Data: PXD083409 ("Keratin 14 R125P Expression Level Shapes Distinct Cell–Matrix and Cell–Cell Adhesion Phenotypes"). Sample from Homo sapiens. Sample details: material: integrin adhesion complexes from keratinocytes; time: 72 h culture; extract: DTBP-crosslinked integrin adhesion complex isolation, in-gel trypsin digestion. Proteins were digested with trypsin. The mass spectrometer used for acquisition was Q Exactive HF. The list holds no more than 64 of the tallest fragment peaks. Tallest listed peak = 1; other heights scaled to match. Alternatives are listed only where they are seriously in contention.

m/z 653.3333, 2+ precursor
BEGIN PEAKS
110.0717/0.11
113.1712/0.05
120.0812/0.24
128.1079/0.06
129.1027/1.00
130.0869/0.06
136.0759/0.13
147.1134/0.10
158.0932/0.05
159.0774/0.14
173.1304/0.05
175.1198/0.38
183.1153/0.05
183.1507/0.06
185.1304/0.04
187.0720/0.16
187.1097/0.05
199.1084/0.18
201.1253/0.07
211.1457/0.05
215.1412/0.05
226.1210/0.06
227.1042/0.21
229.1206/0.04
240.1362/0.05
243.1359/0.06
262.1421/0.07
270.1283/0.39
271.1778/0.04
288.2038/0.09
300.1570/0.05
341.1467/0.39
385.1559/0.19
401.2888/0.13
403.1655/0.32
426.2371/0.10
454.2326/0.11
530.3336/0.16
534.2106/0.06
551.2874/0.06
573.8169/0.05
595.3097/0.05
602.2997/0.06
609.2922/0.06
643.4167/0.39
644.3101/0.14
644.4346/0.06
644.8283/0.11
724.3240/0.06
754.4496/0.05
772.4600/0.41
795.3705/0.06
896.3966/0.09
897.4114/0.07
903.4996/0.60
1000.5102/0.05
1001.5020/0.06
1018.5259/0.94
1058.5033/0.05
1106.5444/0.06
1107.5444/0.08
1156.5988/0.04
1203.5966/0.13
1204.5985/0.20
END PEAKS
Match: [Formyl]-MKDMELELLR, 0.85; or MK[Formyl]DMELELLR, 0.05
Localization is not certain.
Modifications: formylation on the N-terminus
Calculated mass: 1304.6468 Da
Bonds covered: 9 of 9
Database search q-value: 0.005
Precursor neutral mass: 1304.652 Da
Order taken from the database: none
Fragment assignments under the best match: 175.1198 y1+ +R, 288.2038 y2+ +L, 401.2888 y3+ +L, 530.3336 y4+ +E, 643.4167 y5+ +L, 772.4600 y6+ +E, 903.4996 y7+ +M, 1018.5259 y8+ +D, 573.8169 y9++ +K, 403.1655 b3+ +[Formyl]-MKD, 534.2106 b4+ +M, 158.0932 y1-NH3+, 271.1778 y2-NH3+, 754.4496 y6-H2O+, 1000.5102 y8-H2O+, 1001.5020 y8-NH3+, 270.1283 b2-H2O+, 385.1559 b3-H2O+, 644.8283 parent-NH3++, 215.1412 internal-EL-CO, 243.1359 internal-EL